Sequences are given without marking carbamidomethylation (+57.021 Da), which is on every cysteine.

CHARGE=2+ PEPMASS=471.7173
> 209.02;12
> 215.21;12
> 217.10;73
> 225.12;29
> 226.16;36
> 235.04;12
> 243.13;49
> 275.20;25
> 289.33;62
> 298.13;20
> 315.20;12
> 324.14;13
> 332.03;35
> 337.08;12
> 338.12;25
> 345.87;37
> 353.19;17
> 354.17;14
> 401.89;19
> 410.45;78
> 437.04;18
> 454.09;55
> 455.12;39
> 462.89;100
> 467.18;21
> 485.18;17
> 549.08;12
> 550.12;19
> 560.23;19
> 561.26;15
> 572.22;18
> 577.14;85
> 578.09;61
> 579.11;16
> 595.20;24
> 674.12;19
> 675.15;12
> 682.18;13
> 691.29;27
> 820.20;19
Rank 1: QNQSHIES, probability 99%
Modified residues: none; Theoretical neutral mass: 941.4203 Da; Precursor mass error: -0.2 ppm; Explained intensity: 37%; Cleavages seen: 5 of 7; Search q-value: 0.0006; Protein match: Uncharacterized membrane protein YubF (yubF, O32082); Residues: 80-87; Protein's organism: Bacillus subtilis; Precursor neutral mass: 941.420 Da; Residues the ladder does not order: Q1-N2, E7-S8
Assignments:
462.89 → precursor-H2O²⁺
577.14 → b5-H2O
243.13 → b2
226.16 → b2-NH3
225.12 → b2-H2O
691.29 → b6-NH3
595.20 → b5
467.18 → y4-H2O
572.22 → y5
353.19 → b3-H2O
485.18 → y4
215.21 → a2
235.04 → y2

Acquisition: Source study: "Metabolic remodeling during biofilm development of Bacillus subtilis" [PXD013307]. The biological material was derived from Bacillus subtilis subsp. subtilis NCIB 3610 = ATCC 6051 = DSM 10. Experimental condition: strain: NCIB 3610; material: pellicle biofilm cells; time: 28 h. Enzymatic digestion was performed using trypsin. Tandem mass spectra were obtained by HCD. The fragment scans are low resolution (about ±0.5 m/z).